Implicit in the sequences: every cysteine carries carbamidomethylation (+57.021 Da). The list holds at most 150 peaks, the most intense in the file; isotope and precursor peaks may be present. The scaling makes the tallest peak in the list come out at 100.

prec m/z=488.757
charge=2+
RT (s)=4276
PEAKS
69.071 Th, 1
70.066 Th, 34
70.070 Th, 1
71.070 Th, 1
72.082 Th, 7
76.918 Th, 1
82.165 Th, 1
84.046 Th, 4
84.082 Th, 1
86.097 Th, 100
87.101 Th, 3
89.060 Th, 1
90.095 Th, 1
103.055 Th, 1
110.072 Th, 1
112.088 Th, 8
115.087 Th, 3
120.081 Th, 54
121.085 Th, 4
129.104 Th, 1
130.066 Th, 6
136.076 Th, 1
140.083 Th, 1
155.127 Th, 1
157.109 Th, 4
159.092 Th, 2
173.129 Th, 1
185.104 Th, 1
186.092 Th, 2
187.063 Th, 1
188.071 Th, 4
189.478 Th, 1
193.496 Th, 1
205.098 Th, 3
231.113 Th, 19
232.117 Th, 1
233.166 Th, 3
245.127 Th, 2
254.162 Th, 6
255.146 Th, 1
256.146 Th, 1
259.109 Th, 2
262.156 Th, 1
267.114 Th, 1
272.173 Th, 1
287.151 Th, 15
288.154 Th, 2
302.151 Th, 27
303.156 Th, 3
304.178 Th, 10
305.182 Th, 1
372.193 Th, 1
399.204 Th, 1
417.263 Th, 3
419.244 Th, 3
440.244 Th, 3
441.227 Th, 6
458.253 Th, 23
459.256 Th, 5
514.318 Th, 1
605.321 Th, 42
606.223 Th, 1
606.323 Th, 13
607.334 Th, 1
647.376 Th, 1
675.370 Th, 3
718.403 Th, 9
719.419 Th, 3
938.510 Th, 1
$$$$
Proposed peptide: [-17.0265]-QFLFRPW
Match probability: 0.99
Formula: C51H65N11O9
Matched intensity: 83%
Cleavages seen: 5 of 6
Protein match: Ubiquitin-like modifier-activating enzyme 1 (UBA1, P22314)
Position in protein: 516-522
Species: Homo sapiens
Precursor neutral mass: 975.499 Da
Order taken from the database: Q1-F2
Explained peaks:
- 86.097: immonium L/I
- 120.081: immonium F
- 605.321: y4
- 70.066: immonium P
- 302.151: y2
- 458.253: y3
- 231.113: a2
- 606.323: y4 isotope
- 304.178: internal FR
- 718.403: y5
- 112.088: immonium R-17
- 441.227: y3-17
- 254.162: internal RP
- 459.256: y3 isotope
- 121.085: immonium F isotope
- 84.046: a1
- 303.156: y2 isotope
- 87.101: immonium L/I isotope
- 205.098: y1
- 417.263: internal LFR
- 675.370: b5
- 440.244: y3-18
- 159.092: immonium W
- 259.109: b2
- 372.193: b3
- 232.117: a2 isotope
- 305.182: internal FR isotope
- 514.318: internal LFRP
- 71.070: immonium P isotope

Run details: The origin of the sample is Homo sapiens. Experimental condition: material: cultured colon cancer cells; method: Q Exactive LC-MS/MS. Fragmentation | HCD.